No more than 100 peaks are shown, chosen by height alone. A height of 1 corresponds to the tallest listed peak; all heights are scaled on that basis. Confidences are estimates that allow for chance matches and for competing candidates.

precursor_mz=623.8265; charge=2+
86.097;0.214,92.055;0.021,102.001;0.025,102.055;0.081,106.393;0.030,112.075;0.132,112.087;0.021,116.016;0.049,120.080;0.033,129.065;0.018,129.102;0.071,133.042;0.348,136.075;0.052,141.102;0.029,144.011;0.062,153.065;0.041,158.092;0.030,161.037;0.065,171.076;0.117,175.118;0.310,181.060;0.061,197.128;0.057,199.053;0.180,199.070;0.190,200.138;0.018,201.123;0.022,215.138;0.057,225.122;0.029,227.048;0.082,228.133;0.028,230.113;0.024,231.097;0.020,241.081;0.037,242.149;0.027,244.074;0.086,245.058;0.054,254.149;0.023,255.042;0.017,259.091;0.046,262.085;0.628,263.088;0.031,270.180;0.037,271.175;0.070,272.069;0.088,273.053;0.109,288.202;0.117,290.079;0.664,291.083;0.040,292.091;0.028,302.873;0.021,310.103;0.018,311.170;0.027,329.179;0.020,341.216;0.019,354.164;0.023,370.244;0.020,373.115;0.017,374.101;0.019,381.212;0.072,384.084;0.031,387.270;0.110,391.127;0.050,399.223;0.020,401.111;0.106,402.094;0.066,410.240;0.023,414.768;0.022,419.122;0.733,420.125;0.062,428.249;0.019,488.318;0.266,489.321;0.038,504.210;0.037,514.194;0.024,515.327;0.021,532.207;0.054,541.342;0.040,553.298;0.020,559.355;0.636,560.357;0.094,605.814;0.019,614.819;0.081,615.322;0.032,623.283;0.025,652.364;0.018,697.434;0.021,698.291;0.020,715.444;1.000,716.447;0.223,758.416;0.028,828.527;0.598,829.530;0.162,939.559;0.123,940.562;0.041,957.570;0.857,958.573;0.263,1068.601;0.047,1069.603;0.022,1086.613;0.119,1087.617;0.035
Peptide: C(+57.02)EEIK(+27.99)ATVIR
Certainty: strong
PTMs: carbamidomethylation on C1 and formylation on K5; Elemental formula: C52H91N15O18S; Theoretical neutral mass: 1245.6387 Da; Precursor error: -0.2 ppm; Backbone bonds with an ion: 9 of 9; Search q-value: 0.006; Precursor neutral mass: 1245.638 Da; Order not fixed by the main ion series: none
Peak assignments: y(6) at 715.444, y(8) at 957.570, b(3) at 419.122, b(2) at 290.079, y(5) at 559.355, a(2) at 262.085, y(7) at 828.527, a(1) at 133.042, y(1) at 175.118, y(4) at 488.318, y(8) iso1 at 958.573, y(6) iso1 at 716.447, immonium L/I at 86.097, y(7) iso1 at 829.530, y(8)-H2O at 939.559, y(9) at 1086.613, y(2) at 288.202, y(3) at 387.270, b(3)-H2O at 401.111, y(5) iso1 at 560.357, b(2)-H2O at 272.069, prec-H2O++ at 614.819, immonium E at 102.055, internal-EIK(+27.99)-H2O at 381.212, y(2)-NH3 at 271.175, b(3) iso1 at 420.125, b(4) at 532.207, a(3) at 391.127, y(9)-H2O at 1068.601, internal-EE at 259.091, y(8)-H2O iso1 at 940.562, b(2) iso1 at 291.083, y(5)-H2O at 541.342, y(4) iso1 at 489.321, internal-EE-H2O at 241.081, a(4) at 504.210, internal-IK(+27.99) at 270.180, y(9) iso1 at 1087.617, prec-H2O++ iso1 at 615.322, a(2) iso1 at 263.088, y(1)-NH3 at 158.092, internal-K(+27.99)A at 228.133, internal-K(+27.99)AT-H2O at 311.170, b(4)-H2O at 514.194, internal-TV at 201.123, y(7)++ at 414.768, y(9)-H2O iso1 at 1069.603, immonium R-NH3 at 112.087, y(6)-H2O at 697.434, internal-EIK(+27.99) at 399.223, internal-EE-CO at 231.097, y(3)-NH3 at 370.244, internal-K(+27.99)AT at 329.179, internal-K(+27.99)ATV at 428.249, internal-IK(+27.99)A at 341.216, internal-K(+27.99)A-CO at 200.138

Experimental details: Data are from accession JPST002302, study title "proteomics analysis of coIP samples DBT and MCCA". Sampled organism(s): Mus musculus. Experimental condition: genotype: wild type; treatment: anti-MCCA antibody pull-down. The digestion used trypsin. Peptides were fragmented with HCD and the spectra were recorded on Q Exactive.